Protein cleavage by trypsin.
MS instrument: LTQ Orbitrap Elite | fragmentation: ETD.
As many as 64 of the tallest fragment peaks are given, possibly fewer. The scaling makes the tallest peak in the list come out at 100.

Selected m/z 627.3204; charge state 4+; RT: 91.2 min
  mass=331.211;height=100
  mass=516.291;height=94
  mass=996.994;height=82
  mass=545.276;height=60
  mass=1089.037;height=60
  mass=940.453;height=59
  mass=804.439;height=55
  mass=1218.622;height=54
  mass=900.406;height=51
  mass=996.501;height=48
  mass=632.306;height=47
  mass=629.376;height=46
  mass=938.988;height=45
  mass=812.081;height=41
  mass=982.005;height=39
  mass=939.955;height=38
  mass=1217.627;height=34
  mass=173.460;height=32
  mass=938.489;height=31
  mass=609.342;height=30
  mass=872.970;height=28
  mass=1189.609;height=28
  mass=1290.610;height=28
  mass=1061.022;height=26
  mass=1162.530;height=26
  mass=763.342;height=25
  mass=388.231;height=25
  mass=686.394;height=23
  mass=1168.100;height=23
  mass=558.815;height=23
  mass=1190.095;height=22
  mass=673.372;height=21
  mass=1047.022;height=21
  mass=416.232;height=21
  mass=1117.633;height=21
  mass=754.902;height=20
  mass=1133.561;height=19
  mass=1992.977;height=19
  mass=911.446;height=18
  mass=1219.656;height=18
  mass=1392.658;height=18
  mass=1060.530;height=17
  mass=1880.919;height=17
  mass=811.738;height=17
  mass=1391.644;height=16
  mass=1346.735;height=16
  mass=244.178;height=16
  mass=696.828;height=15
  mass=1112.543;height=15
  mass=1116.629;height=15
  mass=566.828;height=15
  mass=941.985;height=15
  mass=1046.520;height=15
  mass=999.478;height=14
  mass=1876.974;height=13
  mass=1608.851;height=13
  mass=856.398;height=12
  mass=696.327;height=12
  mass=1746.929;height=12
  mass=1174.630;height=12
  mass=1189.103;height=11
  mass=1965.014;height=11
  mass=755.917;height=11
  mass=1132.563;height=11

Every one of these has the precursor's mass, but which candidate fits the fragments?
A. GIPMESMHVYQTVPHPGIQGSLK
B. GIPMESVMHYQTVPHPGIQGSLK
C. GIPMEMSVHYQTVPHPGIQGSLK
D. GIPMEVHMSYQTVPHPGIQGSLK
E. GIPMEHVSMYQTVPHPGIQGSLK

GIPMESMHVYQTVPHPGIQGSLK, listed as A. A count of matched c and z ions gives 34 for A, 30 for B, 30 for C, 28 for D and 28 for E.

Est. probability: 0.99
Ions assigned: 244.178 is z2+, 331.211 is z3+, 388.231 is z4+, 416.232 is c4+, 516.291 is z5+, 545.276 is c5+, 558.815 is z11++, 609.342 is z12++, 629.376 is z6+, 632.306 is c6+, 673.372 is z13++, 686.394 is z7+, 696.327 is c12++, 696.828 is c12++ isotope, 754.902 is z14++, 763.342 is c7+, 804.439 is z15++, 811.738 is z22+++, 872.970 is z16++, 900.406 is c8+, 911.446 is c16++, 938.489 is z17++, 938.988 is z17++ isotope, 939.955 is c17++, 940.453 is c17++ isotope, 982.005 is z18++, 996.501 is c18++, 996.994 is c18++ isotope, 999.478 is c9+, 1046.520 is z19++, 1047.022 is z19++ isotope, 1060.530 is c19++, 1089.037 is c20++, 1116.629 is z11+, 1117.633 is z11+H+, 1132.563 is c21++, 1162.530 is c10+, 1189.103 is c22++, 1189.609 is c22++ isotope, 1290.610 is c11+, 1391.644 is c12+, 1392.658 is c12+ isotope, 1876.974 is z17+H+